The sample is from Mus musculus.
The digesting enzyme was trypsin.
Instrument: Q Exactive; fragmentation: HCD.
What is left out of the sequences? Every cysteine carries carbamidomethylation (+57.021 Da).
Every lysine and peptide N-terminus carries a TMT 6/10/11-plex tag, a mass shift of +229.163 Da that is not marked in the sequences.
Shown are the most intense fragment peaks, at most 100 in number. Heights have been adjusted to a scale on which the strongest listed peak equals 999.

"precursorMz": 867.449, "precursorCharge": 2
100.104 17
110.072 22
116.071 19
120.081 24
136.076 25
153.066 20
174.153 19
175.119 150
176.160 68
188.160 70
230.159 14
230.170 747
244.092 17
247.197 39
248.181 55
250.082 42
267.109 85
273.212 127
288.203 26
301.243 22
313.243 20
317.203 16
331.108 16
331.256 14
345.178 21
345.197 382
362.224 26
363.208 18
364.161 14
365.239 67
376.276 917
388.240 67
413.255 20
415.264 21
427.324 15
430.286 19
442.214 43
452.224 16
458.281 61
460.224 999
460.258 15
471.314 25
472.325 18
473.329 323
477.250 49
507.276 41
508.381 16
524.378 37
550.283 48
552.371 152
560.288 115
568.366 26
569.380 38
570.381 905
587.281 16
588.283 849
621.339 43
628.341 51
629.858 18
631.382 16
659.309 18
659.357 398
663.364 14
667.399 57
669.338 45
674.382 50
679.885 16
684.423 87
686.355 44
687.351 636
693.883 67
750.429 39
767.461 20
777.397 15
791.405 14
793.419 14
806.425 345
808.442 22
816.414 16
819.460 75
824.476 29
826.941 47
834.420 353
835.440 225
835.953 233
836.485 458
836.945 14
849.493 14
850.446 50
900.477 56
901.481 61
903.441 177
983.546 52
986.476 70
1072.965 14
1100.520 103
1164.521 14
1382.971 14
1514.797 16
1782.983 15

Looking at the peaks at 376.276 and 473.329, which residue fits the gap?
The match is proline (P): gap 97.053, residue mass 97.053.

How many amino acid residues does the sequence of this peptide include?
Peptide length = 11 residues.

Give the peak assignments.
imm F = 120.081 | whole tag = 230.170 | int DQ = 244.092 | a1 = 317.203 | int S(-h2o)M(ox)N = 331.108 | b1 = 345.197 | y1 = 376.276 | b2-18 = 442.214 | b2 = 460.224 | y2 = 473.329 | y3-18 = 552.371 | a3 = 560.288 | y3 = 570.381 | b3 = 588.283 | a4 = 659.357 | y4-17 = 667.399 | b4-18 = 669.338 | y4 = 684.423 | y10-18^2 = 686.355 | b4 = 687.351 | y5-64 = 767.461 | a5 = 806.425 | b5-18 = 816.414 | b5 = 834.420 | y6-64 = 836.485 | y6 = 900.477 | y6 isotope = 901.481 | b6 = 903.441 | y7-64 = 983.546 | b7-64 = 986.476 | b8-64 = 1100.520 | b8 = 1164.521

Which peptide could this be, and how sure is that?
1. DDQVFS(-h2o)M(ox)NPPK (0.90)

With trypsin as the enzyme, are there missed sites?
Missed sites: 0.

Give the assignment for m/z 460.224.
The ion b2 accounts for m/z 460.224: the first 2 residues (DD), charge 1+.

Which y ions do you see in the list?
y1, y2, y3, y4 and y6.

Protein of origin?
Myosin-4 (Myh4, Q5SX39), residues 74 to 84.